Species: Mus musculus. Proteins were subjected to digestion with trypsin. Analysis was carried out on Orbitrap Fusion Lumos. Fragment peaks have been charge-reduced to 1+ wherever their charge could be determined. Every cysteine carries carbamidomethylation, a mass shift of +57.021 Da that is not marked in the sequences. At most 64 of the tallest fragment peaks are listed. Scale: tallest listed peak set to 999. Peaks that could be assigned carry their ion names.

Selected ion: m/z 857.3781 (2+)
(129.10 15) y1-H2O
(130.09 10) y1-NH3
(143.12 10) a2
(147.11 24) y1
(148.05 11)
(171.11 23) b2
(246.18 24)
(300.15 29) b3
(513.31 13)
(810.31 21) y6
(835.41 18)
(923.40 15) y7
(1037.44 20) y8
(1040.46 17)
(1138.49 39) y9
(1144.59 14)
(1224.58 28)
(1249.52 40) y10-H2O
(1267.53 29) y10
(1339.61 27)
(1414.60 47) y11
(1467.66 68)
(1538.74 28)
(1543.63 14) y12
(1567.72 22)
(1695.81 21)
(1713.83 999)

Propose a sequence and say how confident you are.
{"VAEFT[Formyl]TNLM[Oxidation]EEEEK": "85%", "something else": "15%"}

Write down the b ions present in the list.
b2 and b3.

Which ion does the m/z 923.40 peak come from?
m/z 923.40 represents y7, namely the last 7 residues (LMEEEEK), charge 1+.